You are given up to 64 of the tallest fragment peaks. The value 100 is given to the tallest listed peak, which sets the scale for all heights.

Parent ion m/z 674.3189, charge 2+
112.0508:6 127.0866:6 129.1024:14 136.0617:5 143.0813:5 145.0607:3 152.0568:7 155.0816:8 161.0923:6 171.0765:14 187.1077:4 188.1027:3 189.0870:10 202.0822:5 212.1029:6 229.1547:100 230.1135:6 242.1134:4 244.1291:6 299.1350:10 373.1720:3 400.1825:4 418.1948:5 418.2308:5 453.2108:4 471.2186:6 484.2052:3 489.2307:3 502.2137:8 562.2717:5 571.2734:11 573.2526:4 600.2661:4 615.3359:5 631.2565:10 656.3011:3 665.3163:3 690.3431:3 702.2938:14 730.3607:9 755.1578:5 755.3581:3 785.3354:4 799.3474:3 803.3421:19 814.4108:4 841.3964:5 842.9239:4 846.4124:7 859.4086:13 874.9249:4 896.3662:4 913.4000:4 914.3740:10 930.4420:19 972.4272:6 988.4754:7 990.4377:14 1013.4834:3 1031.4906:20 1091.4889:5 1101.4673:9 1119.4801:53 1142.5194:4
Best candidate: STQTAEDKEEPL (almost certain)
Molecular formula: C55H90N14O25
Error: +2.3 ppm
Share of listed intensity explained: 65%
Bond coverage: 8 of 11
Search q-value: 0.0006
Taxon: Homo sapiens
Observed mass: 1346.623 Da
Peak annotations:
161.0923 a2+
171.0765 b2-H2O+
189.0870 b2+
212.1029 int TQ-H2O
229.1547 y2+
230.1135 int TQ
244.1291 int DK
299.1350 b3-H2O+
373.1720 int EDK
400.1825 b4-H2O+
418.1948 b4+
471.2186 b5-H2O+
489.2307 b5+
502.2137 int EDKE
571.2734 y10-H2O++
600.2661 b6-H2O+
615.3359 y5+
665.3163 prec-H2O++
730.3607 y6+
841.3964 y7-H2O+
859.4086 y7+
930.4420 y8+
972.4272 b9-H2O+
990.4377 b9+
1013.4834 y9-H2O+
1031.4906 y9+
1091.4889 a10+
1101.4673 b10-H2O+
1119.4801 b10+
1142.5194 y10-NH3+

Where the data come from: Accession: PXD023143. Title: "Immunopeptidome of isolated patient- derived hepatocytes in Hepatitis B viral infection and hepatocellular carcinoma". The specimen is from Homo sapiens. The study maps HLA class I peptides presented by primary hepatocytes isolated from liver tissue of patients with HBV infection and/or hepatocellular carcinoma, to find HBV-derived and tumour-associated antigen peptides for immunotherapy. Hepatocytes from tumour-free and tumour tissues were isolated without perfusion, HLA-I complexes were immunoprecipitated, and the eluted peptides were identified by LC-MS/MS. The sample: extract: HLA-I bound peptides (immunoprecipitation). The peptides were measured without protease digestion. Precursors were fragmented using HCD; instrument: Orbitrap Fusion Lumos.